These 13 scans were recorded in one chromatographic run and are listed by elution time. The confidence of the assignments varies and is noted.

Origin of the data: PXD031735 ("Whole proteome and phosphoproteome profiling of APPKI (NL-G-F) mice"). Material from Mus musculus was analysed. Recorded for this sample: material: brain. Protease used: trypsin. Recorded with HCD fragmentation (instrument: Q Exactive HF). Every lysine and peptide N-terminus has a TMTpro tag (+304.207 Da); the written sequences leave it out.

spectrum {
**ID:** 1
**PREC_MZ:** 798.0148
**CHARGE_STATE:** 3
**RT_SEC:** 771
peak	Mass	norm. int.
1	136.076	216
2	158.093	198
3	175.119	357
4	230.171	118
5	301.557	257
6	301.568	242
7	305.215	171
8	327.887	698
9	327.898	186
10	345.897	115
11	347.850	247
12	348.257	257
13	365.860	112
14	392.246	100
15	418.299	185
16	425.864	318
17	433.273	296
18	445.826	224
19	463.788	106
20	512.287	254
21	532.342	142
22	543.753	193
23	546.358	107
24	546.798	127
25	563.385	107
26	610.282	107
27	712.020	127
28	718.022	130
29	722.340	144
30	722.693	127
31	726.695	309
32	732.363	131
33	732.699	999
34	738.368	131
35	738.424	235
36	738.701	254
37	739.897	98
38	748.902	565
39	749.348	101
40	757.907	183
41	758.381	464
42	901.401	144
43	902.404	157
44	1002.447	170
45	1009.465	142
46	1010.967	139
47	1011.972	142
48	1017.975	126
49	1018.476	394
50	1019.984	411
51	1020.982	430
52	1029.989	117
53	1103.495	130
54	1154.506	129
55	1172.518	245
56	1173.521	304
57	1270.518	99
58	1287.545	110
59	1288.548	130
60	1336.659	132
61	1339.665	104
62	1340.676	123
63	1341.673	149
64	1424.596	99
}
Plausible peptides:
1) QIS(ph)RHN(deam)S(ph)TTSSTSSGGYR picked at isotope +1 - more likely than not
Observed mass: 2391.023 Da (M+1 peak)
Fragment ions:
136.076  imm. Y
158.093  y1-NH3
175.119  y1
305.215  tag ion
433.273  b1
512.287  b6-H3PO4^2
546.358  b2
901.401  y9
902.404  y9 M+1
1002.447  y10
1103.495  y11
1172.518  y12-H3PO4
1173.521  y12-H3PO4 M+1
1287.545  y13-H3PO4
1288.548  b7
1424.596  y14-H3PO4

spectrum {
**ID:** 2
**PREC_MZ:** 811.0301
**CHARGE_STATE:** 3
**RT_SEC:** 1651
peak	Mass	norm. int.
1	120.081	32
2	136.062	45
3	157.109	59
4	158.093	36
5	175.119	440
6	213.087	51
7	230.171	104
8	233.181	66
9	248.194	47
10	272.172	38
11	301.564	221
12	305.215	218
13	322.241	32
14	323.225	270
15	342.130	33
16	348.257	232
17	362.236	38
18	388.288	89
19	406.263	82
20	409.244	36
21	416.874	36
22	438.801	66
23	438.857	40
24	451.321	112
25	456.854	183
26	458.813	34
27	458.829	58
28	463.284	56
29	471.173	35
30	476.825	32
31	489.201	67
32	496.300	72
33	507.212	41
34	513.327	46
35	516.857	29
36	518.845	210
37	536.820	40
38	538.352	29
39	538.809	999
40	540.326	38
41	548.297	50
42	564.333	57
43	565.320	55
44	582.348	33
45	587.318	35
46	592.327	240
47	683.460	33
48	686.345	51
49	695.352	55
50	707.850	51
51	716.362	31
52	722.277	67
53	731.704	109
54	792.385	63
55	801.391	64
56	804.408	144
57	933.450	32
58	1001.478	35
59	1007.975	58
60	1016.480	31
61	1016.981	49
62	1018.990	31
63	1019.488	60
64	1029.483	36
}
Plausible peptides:
1) TGEPDEEEGTFRS(ph)S(ph)IRR picked at isotope +1 - about even
2) TGEPDEEEGT(ph)FRSS(ph)IRR picked at isotope +1 - less likely
3) TGEPDEEEGT(ph)FRS(ph)SIRR picked at isotope +1 - less likely
The fragments leave the site open.
Observed mass: 2430.068 Da (M+1 peak)
Fragment ions (first sequence):
120.081  imm. F
157.109  y1-H2O
158.093  y1-NH3
175.119  y1
305.215  tag ion
406.263  b1
463.284  b2
513.327  y4-H3PO4
564.333  a3
592.327  b3
804.408  b5
933.450  b6

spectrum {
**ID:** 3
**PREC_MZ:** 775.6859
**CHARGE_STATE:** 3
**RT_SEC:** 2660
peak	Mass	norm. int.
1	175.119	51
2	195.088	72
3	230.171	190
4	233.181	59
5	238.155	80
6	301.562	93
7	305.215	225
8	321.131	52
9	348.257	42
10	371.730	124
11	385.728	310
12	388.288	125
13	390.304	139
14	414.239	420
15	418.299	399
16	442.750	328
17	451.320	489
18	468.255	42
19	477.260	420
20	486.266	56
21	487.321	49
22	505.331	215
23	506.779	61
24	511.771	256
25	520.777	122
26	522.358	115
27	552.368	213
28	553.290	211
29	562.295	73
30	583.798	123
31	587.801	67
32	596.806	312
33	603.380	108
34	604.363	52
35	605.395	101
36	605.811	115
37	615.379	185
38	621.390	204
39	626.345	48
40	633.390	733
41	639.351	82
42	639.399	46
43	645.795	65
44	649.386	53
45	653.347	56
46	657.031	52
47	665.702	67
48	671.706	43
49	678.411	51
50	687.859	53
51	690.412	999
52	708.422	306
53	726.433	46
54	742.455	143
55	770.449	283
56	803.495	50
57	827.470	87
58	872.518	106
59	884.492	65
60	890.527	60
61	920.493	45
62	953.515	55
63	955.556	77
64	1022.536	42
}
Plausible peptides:
1) ISQHGGS(ph)ST(ph)S(ph)LSSTK - less likely
2) ISQHGGSS(ph)T(ph)S(ph)LSSTK - less likely
3) ISQHGGS(ph)STS(ph)LS(ph)STK - less likely
4) ISQHGGSS(ph)TS(ph)LS(ph)STK - less likely
The fragments leave the site open.
Observed mass: 2324.036 Da
Fragment ions (first sequence):
195.088  HG internal
305.215  tag ion
385.728  b4^2
390.304  a1
414.239  b5^2
418.299  b1
442.750  b6^2
451.320  y1
477.260  b7-H3PO4^2
487.321  b2-H2O
505.331  b2
520.777  b8-H3PO4^2
552.368  y2
605.395  a3
615.379  b3-H2O
621.390  y3-H2O
633.390  b3
639.399  y3
708.422  y4-H2O
726.433  y4
742.455  a4
770.449  b4
827.470  b5
884.492  b6
953.515  b7-H3PO4

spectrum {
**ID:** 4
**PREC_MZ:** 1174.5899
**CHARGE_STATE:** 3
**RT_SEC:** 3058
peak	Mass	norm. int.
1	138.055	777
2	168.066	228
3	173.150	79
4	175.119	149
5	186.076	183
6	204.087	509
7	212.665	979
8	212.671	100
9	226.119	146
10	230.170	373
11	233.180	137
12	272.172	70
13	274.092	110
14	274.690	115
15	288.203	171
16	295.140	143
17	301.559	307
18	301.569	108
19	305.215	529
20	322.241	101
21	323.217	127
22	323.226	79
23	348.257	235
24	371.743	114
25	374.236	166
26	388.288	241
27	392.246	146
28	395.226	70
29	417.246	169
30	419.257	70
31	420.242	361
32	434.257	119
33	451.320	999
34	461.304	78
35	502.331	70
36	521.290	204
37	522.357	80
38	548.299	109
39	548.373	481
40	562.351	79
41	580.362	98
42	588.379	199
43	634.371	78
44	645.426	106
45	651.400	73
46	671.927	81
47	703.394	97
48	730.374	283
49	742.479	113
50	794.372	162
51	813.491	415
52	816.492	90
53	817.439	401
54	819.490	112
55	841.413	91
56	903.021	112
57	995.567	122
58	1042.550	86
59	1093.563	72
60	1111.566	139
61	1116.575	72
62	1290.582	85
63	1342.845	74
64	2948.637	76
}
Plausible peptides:
1) DTLS(ph)NPQSPQPSPYNS(ph)PKPQHK picked at isotope +2 - less likely
2) DTLS(ph)NPQS(ph)PQPSPYNSPKPQHK picked at isotope +2 - less likely
3) DTLS(ph)NPQSPQPS(ph)PYNSPKPQHK picked at isotope +2 - less likely
4) DTLS(ph)NPQS(ph)PQPSPYN(deam)SPKPQHK picked at isotope +1 - less likely
Observed mass: 3520.748 Da (M+2 peak)
Fragment ions (first sequence):
305.215  tag ion
392.246  a1
420.242  b1
451.320  y1
521.290  b2
588.379  y2
634.371  b3
671.927  y6^2
703.394  b4-H3PO4
813.491  y4
817.439  b5-H3PO4
1042.550  b7-H3PO4
1342.845  y6

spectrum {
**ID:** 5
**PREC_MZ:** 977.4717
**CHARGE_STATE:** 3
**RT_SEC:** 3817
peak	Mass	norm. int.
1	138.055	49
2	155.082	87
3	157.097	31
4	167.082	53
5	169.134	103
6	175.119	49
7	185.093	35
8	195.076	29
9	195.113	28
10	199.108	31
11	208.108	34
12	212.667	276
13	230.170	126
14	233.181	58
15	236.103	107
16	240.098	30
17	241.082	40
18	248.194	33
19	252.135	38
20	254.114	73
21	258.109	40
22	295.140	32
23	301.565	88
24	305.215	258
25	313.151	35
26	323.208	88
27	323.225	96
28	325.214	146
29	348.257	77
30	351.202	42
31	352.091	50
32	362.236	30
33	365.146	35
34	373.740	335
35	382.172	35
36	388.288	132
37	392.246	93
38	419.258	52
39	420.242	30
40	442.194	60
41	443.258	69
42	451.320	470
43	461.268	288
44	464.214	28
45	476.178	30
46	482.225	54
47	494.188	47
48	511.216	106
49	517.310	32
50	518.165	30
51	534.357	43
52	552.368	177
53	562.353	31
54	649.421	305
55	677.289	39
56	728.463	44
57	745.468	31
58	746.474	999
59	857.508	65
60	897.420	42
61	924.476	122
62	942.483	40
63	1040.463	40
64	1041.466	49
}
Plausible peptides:
1) SS(ph)PPATDPGPVPSS(ph)PSQEPPTK picked at isotope +2 - about even
2) SS(ph)PPATDPGPVPSSPS(ph)QEPPTK picked at isotope +2 - less likely
3) SS(ph)PPATDPGPVPS(ph)SPSQEPPTK picked at isotope +2 - less likely
4) SSPPAT(ph)DPGPVPSS(ph)PSQEPPTK picked at isotope +2 - less likely
The fragments leave the site open.
Observed mass: 2929.393 Da (M+2 peak)
Fragment ions (first sequence):
155.082  PG internal
157.097  PS-CO internal
167.082  PS-H2O internal
185.093  PS internal
195.113  PP internal
199.108  PT internal
240.098  QE-H2O internal
252.135  PGP internal
258.109  QE internal
295.140  PSQ-H2O internal
305.215  tag ion
313.151  PSQ internal
325.214  y3^2
351.202  PGPV internal
352.091  PSS(ph) internal
373.740  y4^2
392.246  b1
442.194  PSQE internal
451.320  y1
461.268  b2-H3PO4
482.225  PPATD internal
534.357  y2-H2O
552.368  y2
649.421  y3
728.463  y4-H2O
746.474  y4
857.508  y5-H2O
942.483  b7-H3PO4
1040.463  b7
1041.466  b7 M+1

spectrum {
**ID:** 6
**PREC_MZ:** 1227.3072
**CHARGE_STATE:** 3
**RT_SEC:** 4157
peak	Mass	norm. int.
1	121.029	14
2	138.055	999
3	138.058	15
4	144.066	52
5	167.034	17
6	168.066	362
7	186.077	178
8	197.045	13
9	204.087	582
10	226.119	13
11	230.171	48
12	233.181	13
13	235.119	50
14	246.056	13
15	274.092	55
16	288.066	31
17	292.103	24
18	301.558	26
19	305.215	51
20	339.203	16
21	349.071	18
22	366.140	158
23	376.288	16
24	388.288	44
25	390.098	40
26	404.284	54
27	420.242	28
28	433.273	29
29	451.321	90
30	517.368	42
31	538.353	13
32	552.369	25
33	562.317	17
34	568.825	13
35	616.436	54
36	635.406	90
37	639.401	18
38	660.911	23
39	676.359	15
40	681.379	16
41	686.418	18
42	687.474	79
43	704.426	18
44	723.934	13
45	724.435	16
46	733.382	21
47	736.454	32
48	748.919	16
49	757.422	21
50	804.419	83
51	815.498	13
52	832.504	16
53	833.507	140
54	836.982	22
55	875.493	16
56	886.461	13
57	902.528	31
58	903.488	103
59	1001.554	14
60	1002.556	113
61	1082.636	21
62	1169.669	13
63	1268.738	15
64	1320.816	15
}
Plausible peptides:
1) DKTESVTSGPLSPEGS(ph)PSKS(ph)PSK picked at isotope +1 - about even
2) DKTESVTSGPLS(ph)PEGSPSKS(ph)PSK picked at isotope +1 - less likely
3) DKTESVTSGPLSPEGS(ph)PS(ph)KSPSK picked at isotope +1 - less likely
The fragments leave the site open.
Observed mass: 3678.900 Da (M+1 peak)
Fragment ions (first sequence):
305.215  tag ion
420.242  b1
451.321  y1
538.353  y2
635.406  y3
660.911  y7-H3PO4^2
704.426  y4-H3PO4
757.422  b9^2
1082.636  b4
1169.669  b5
1268.738  b6
1320.816  y7-H3PO4

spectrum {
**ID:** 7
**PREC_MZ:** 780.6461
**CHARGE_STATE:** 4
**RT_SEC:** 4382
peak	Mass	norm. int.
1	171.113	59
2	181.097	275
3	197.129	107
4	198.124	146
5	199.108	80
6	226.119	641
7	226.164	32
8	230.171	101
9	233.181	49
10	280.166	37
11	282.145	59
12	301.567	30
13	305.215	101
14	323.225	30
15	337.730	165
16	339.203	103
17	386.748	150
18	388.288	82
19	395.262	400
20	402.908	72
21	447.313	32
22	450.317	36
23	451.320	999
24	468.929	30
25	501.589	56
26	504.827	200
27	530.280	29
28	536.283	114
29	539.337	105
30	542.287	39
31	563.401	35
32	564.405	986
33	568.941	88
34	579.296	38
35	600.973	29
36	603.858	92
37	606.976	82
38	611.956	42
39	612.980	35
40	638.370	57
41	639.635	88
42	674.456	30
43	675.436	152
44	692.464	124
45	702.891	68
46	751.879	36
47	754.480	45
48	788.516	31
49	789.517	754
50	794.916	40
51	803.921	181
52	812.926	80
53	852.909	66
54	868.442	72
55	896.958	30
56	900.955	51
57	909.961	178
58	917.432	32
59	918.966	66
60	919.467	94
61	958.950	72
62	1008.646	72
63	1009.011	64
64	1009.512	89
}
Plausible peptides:
1) KRDS(ph)ES(ph)ESDETPTVPQLK picked at isotope +1 - more likely than not
2) KRDS(ph)ESES(ph)DETPTVPQLK picked at isotope +1 - less likely
3) KRDS(ph)ESESDET(ph)PTVPQLK picked at isotope +1 - less likely
The fragments leave the site open.
Observed mass: 3118.555 Da (M+1 peak)
Fragment ions (first sequence):
171.113  TP-CO internal
181.097  TP-H2O internal
197.129  VP internal
198.124  PQ-CO internal
199.108  TP internal
226.119  PQ internal
226.164  y1^2
305.215  tag ion
339.203  PQL internal
386.748  y4-NH3^2
395.262  y4^2
447.313  b2^2
451.320  y1
504.827  b3^2
539.337  b4-H3PO4^2
564.405  y2
603.858  b5-H3PO4^2
674.456  y3-H2O
675.436  y3-NH3
692.464  y3
751.879  b7-H3PO4^2
789.517  y4
852.909  b9-H3PO4^2
917.432  b10-H3PO4^2
1008.646  b3

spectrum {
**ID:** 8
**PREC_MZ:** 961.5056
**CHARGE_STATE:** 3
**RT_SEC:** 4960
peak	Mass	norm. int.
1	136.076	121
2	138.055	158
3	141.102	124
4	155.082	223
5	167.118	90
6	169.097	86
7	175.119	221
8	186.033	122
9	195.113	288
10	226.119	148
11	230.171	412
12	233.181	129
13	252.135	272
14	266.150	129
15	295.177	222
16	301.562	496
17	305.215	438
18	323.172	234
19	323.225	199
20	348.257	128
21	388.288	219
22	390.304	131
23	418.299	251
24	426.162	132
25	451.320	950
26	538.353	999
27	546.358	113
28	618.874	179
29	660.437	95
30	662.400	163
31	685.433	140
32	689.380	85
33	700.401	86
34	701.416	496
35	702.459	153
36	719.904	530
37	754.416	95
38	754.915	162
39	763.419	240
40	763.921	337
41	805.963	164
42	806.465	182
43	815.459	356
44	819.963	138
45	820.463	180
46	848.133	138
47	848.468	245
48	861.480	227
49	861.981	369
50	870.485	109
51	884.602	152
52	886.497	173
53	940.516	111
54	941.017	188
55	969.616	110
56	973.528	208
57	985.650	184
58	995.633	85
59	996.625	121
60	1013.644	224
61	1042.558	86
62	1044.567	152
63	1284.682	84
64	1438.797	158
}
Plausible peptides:
1) LQRPLTPGS(ph)SDSLTASANYSK picked at isotope +1 - highly likely
2) LQRPLTPGSS(ph)DSLTASANYSK picked at isotope +1 - less likely
The fragments leave the site open.
Observed mass: 2881.495 Da (M+1 peak)
Fragment ions (first sequence):
136.076  imm. Y
155.082  PG internal
305.215  tag ion
390.304  a1
418.299  b1
451.320  y1
538.353  y2
546.358  b2
618.874  b9-H3PO4^2
685.433  b3-NH3
701.416  y3
702.459  b3
719.904  b11-H3PO4^2
763.419  b12-H3PO4^2
763.921  b12-H3PO4^2 M+1
815.459  y4
819.963  b13-H3PO4^2
820.463  b13-H3PO4^2 M+1
870.485  b14-H3PO4^2
886.497  y5
973.528  y6
985.650  a6
995.633  b6-H2O
996.625  b6-NH3
1013.644  b6
1044.567  y7
1438.797  b11-H3PO4

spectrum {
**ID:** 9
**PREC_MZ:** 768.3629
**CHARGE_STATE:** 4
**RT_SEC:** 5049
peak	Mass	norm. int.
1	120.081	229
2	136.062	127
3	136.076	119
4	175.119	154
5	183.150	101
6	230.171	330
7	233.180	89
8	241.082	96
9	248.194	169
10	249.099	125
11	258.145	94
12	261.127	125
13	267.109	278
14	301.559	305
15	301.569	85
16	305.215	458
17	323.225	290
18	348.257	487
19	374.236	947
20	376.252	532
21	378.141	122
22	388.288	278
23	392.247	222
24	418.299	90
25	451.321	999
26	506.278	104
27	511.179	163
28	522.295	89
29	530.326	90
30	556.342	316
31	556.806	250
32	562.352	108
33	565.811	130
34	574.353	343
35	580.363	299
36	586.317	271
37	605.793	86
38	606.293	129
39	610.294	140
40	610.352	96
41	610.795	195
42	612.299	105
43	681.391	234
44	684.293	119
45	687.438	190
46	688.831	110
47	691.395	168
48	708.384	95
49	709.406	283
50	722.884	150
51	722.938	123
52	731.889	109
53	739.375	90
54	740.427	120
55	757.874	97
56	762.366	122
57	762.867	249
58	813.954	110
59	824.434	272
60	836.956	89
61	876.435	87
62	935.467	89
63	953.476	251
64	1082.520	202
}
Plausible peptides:
1) S(ph)PDSTLRS(ph)PSFPIHEEDEEK picked at isotope +2 - more likely than not
2) S(ph)PDSTLRSPS(ph)FPIHEEDEEK picked at isotope +2 - less likely
The fragments leave the site open.
Observed mass: 3069.422 Da (M+2 peak)
Fragment ions (first sequence):
120.081  imm. F
305.215  tag ion
451.321  y1
511.179  HEED internal
522.295  b7-H3PO4^2
562.352  y2-H2O
580.363  y2
586.317  b3-H3PO4
605.793  b8-H3PO4^2
606.293  PIHEE internal
610.294  y7^2
610.795  y7^2 M+1
684.293  b3
691.395  y3-H2O
709.406  y3
824.434  y4
876.435  b13-H3PO4^2
935.467  y5-H2O
953.476  y5
1082.520  y6

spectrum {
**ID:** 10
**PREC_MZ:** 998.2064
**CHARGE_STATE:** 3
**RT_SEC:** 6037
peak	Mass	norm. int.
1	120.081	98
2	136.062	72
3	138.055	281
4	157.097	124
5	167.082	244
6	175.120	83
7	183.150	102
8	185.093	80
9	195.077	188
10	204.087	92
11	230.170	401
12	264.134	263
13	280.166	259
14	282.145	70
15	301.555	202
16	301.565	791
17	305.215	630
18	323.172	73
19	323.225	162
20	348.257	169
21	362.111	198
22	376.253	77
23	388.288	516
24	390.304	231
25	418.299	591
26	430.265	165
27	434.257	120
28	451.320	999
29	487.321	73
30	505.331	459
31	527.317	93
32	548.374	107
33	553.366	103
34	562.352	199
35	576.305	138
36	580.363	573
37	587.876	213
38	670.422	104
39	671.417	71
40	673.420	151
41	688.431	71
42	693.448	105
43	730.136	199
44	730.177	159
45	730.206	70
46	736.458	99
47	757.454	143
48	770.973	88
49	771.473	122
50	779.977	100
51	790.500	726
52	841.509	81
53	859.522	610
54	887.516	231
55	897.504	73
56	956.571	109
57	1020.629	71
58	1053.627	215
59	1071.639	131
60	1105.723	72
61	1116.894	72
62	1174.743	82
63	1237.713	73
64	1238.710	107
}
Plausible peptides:
1) LSPAKS(ph)PSLSPSPPS(ph)PIEK picked at isotope +1 - highly likely
Observed mass: 2991.597 Da (M+1 peak)
Fragment ions:
157.097  SP-CO internal
167.082  SP-H2O internal
185.093  SP internal
264.134  PSP-H2O internal
282.145  PSP internal
305.215  tag ion
362.111  PPS(ph) internal
390.304  a1
418.299  b1
430.265  y5-H3PO4^2
451.320  y1
487.321  b2-H2O
505.331  b2
527.317  y7-H3PO4^2
553.366  b5^2
562.352  y2-H2O
576.305  y7^2
580.363  y2
587.876  b6-H3PO4^2
673.420  b4
688.431  SPAK internal
693.448  y3
736.458  b9-H3PO4^2
779.977  b10-H3PO4^2
790.500  y4
859.522  y5-H3PO4
956.571  y6-H3PO4
1053.627  y7-H3PO4
1105.723  b5
1174.743  b6-H3PO4
1237.713  y9-H3PO4
1238.710  y9-H3PO4 M+1

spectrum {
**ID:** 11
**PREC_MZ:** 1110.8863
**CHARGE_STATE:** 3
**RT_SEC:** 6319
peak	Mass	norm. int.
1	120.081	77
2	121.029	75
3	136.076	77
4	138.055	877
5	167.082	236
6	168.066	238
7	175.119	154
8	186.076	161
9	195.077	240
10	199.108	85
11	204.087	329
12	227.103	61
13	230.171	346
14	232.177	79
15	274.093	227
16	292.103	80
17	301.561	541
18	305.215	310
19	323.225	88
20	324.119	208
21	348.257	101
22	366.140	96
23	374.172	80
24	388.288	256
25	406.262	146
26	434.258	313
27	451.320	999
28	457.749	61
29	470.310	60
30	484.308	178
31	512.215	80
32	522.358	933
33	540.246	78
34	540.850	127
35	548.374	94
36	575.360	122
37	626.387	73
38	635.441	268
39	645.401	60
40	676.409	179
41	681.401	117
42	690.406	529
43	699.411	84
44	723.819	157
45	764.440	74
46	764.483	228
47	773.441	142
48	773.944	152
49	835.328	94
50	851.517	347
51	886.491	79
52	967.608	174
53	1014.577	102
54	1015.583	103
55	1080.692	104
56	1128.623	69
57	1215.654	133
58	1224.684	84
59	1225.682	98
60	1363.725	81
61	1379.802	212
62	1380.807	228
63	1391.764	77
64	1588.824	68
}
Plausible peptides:
1) ETKLS(ph)TEPS(ph)PEFSNYSEIAK picked at isotope +1 - highly likely
2) ETKLST(ph)EPS(ph)PEFSNYSEIAK picked at isotope +1 - less likely
The fragments leave the site open.
Observed mass: 3329.637 Da (M+1 peak)
Fragment ions (first sequence):
120.081  imm. F
136.076  imm. Y
199.108  EP-CO internal
227.103  EP internal
305.215  tag ion
374.172  PEF internal
406.262  a1
434.258  b1
451.320  y1
484.308  b3^2
512.215  FSNY internal
522.358  y2
540.850  b4^2
575.360  b5-H3PO4^2
635.441  y3
690.406  b7-H3PO4^2
764.483  y4
851.517  y5
967.608  b3
1014.577  y6
1015.583  y6 M+1
1080.692  b4
1128.623  y7
1215.654  y8
1379.802  b7-H3PO4
1380.807  b7-H3PO4 M+1
1588.824  y11

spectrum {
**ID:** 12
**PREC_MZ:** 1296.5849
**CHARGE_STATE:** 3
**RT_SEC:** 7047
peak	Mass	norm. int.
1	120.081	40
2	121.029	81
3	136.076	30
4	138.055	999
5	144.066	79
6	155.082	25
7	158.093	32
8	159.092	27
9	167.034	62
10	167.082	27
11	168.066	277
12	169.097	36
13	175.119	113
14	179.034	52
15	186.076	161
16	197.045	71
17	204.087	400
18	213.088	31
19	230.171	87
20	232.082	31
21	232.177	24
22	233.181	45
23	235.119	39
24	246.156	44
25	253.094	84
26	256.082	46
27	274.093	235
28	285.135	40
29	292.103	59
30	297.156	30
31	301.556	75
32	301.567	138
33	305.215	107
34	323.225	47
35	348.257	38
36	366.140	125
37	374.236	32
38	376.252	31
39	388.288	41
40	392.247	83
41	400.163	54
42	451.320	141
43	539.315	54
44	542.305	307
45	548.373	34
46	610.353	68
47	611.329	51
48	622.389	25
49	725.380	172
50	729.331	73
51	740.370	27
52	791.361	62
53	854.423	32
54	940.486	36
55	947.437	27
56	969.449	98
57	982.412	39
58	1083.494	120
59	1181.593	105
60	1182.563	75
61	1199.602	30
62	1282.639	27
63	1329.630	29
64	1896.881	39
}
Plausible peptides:
1) SFADEN(deam)NVFHDPVDGWQNET(ph)PSGSLESPAQAR picked at isotope +1 - highly likely
Observed mass: 3886.733 Da (M+1 peak)
Fragment ions:
120.081  imm. F
158.093  y1-NH3
159.092  imm. W
175.119  y1
246.156  y2
297.156  PAQ internal
305.215  tag ion
392.247  b1
400.163  FHD internal
539.315  b2
542.305  y5
610.353  b3
611.329  y6-H2O
725.380  b4
740.370  y7-H2O
791.361  b11^2
854.423  b5
940.486  y9-H2O
969.449  b6
1083.494  b7
1181.593  y12-H2O
1182.563  b8
1199.602  y12
1282.639  y13-H3PO4
1329.630  b9
1896.881  y18-H3PO4

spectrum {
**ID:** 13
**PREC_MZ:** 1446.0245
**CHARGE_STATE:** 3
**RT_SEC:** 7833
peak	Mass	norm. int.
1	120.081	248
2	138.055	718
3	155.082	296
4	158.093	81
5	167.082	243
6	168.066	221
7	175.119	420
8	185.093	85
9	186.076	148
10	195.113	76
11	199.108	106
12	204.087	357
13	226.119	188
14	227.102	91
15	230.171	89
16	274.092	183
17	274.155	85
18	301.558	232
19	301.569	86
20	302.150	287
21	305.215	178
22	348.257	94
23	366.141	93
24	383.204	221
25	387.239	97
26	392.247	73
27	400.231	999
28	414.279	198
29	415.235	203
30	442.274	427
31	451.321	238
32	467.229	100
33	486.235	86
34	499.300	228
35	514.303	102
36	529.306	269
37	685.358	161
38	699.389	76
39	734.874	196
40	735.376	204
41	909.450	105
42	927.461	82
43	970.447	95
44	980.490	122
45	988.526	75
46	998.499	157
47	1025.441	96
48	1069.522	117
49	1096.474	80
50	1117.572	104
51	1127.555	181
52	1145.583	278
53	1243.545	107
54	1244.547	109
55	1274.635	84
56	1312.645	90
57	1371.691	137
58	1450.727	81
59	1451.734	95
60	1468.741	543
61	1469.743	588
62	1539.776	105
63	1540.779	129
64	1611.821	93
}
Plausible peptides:
1) HSSS(ph)GGQAFPSPGFLVIS(ph)PSAFTAAPPEGTSSSNIVPQR picked at isotope +2 - less likely
2) HSS(ph)SGGQAFPSPGFLVIS(ph)PSAFTAAPPEGTSSSNIVPQR picked at isotope +2 - less likely
3) HSSS(ph)GGQAFPS(ph)PGFLVISPSAFTAAPPEGTSSSNIVPQR picked at isotope +2 - less likely
4) HSS(ph)SGGQAFPS(ph)PGFLVISPSAFTAAPPEGTSSSNIVPQR picked at isotope +2 - less likely
The fragments leave the site open.
Observed mass: 4335.052 Da (M+2 peak)
Fragment ions (first sequence):
120.081  imm. F
155.082  PG internal
158.093  y1-NH3
167.082  PS-H2O internal
175.119  y1
185.093  PS internal
195.113  PP internal
199.108  PE-CO internal
226.119  PQ internal
227.102  PE internal
302.150  PGF internal
305.215  tag ion
383.204  y3-NH3
400.231  y3
414.279  a1
415.235  PGFL internal
442.274  b1
486.235  PSPGF internal
499.300  y4
514.303  PGFLV internal
529.306  b2
685.358  b4-H3PO4
734.874  y14^2
735.376  y14^2 M+1
927.461  b7-H3PO4
998.499  b8-H3PO4
1025.441  b7
1096.474  b8
1145.583  y11
1243.545  b9
1244.547  b9 M+1
1274.635  y12
1371.691  y13
1450.727  y14-H2O
1451.734  y14-H2O M+1
1468.741  y14
1469.743  y14 M+1
1539.776  y15
1540.779  y15 M+1